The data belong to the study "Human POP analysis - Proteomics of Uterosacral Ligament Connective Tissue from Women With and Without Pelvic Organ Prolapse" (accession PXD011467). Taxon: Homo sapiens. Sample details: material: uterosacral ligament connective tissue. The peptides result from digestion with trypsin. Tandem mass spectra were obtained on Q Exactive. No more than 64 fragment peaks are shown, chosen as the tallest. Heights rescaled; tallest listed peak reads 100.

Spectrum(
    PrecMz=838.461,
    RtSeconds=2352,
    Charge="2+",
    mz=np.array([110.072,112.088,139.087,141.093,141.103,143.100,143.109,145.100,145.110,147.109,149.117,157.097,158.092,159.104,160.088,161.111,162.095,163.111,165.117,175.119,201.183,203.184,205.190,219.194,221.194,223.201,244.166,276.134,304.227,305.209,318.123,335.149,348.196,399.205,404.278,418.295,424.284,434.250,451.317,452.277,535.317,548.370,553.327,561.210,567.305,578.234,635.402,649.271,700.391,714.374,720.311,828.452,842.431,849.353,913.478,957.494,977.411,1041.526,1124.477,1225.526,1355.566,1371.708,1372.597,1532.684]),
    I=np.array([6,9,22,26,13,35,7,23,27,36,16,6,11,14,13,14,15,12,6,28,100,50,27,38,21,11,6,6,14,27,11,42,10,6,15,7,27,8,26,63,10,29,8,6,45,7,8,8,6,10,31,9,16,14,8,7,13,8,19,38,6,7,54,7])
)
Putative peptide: [iTRAQ8plex]-FDFQAQSPK[iTRAQ8plex] (99%)
Modified residues: an iTRAQ 8-plex tag on the N-terminus and an iTRAQ 8-plex tag on K9; Calculated mass: 1674.9191 Da; Intensity explained: 22%; Backbone bonds with an ion: 8 of 8; From protein: Vinexin (SORBS3, O60504); Precursor neutral mass: 1674.907 Da
Fragment annotation: [(305.209, "tag ion"), (424.284, "a1"), (451.317, "y1"), (452.277, "b1"), (548.370, "y2"), (567.305, "b2"), (635.402, "y3"), (714.374, "b3"), (842.431, "b4"), (913.478, "b5"), (1041.526, "b6")]